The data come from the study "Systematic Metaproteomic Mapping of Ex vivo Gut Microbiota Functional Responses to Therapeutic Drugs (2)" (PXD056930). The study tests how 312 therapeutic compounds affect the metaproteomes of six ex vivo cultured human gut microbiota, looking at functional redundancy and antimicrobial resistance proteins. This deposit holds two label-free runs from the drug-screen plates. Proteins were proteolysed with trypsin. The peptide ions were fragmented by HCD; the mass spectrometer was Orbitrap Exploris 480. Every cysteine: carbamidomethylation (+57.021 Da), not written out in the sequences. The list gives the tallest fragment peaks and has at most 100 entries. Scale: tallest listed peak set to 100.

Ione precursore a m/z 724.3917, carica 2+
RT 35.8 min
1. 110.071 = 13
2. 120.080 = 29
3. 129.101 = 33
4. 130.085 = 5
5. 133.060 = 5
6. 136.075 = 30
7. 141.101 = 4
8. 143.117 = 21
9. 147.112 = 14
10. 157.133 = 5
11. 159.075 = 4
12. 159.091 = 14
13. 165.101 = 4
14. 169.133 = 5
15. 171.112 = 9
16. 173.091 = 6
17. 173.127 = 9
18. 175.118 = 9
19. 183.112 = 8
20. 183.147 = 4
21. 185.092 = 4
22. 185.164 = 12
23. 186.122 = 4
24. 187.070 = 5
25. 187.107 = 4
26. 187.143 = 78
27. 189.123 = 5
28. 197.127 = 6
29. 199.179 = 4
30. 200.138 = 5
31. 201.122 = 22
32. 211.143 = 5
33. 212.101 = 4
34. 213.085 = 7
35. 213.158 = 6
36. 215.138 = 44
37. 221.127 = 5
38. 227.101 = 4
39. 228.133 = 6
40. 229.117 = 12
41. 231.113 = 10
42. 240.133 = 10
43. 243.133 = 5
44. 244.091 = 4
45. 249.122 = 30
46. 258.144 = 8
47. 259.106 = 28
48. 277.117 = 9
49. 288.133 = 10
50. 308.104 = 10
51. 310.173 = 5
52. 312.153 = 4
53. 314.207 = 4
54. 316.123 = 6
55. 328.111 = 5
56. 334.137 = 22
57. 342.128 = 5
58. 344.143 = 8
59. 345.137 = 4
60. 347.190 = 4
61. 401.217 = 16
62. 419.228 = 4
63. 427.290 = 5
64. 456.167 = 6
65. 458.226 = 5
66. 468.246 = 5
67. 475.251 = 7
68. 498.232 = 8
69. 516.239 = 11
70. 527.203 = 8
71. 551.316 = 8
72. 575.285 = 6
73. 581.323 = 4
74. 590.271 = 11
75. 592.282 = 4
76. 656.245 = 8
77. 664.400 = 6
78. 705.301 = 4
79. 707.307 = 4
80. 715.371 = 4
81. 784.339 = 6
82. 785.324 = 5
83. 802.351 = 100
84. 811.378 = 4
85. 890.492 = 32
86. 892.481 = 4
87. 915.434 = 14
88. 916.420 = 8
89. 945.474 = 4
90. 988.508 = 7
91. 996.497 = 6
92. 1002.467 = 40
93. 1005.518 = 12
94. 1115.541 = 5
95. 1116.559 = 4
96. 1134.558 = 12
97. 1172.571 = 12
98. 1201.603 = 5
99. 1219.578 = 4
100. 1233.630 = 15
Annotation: {"147.11": "y1 +K", "310.17": "y2 +Y", "551.32": "y5 +GAI", "664.40": "y6 +I", "890.49": "y8 +PE", "1005.52": "y9 +D", "1134.56": "y10 +E", "1233.63": "y11 +V", "215.14": "b2 +TI", "314.21": "b3 +V", "129.10": "y1-H2O", "130.09": "y1-NH3", "1116.56": "y10-H2O", "197.13": "b2-H2O", "187.14": "a2", "715.37": "precursor-H2O++", "342.13": "int EDP", "344.14": "int VED", "581.32": "int PEIGAI", "136.08": "imm Y"}
Suggested sequence: TIVEDPEIGAIYK - confident, 99%
Theoretical neutral mass: 1446.7606 Da
Likely co-fragmented peptide: EFGISIPDDQAEK (2+, m/z 724.85): b2 277.12, b3 334.14, y3 347.19, y4 475.25, y5 590.27, y6 705.30, y7 802.35, y8 915.43, y9 1002.47, y11 1172.57